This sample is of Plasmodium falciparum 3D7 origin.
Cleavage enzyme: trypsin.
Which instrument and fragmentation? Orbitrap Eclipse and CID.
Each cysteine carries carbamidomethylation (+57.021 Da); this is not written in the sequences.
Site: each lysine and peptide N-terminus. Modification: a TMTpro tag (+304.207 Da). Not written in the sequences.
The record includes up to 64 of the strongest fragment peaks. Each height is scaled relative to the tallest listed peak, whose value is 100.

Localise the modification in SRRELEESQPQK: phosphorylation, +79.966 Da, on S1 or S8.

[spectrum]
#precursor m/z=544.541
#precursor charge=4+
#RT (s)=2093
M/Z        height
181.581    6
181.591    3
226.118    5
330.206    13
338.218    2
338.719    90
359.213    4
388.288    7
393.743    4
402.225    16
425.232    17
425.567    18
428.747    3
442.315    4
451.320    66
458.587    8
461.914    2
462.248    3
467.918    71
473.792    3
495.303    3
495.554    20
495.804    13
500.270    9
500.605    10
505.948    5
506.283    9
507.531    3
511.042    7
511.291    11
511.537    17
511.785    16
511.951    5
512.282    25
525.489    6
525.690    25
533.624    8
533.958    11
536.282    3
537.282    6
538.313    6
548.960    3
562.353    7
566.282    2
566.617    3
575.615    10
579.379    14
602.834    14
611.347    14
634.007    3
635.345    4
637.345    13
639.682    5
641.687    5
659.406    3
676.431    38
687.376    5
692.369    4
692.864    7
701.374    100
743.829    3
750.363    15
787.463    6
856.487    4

The site that agrees with b7^3 at 402.225, b6^2 at 538.313 and b7^2 at 602.834 is S8 and not S1. Modified at S8: SRRELEES[Phospho]QPQK.

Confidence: near certain
Fragment matches: int QP (226.118); y3-NH3^2 (330.206); y3^2 (338.719); b6^3 (359.213); b7^3 (402.225); y1 (451.320); b5^2 (473.792); b6^2 (538.313); y2-NH3 (562.353); b11^3 (575.615); y2 (579.379); b7^2 (602.834); b8-H3PO4^2 (637.345); y3-NH3 (659.406); y3 (676.431); b9-H3PO4^2 (701.374); b9^2 (750.363); y4-NH3 (787.463)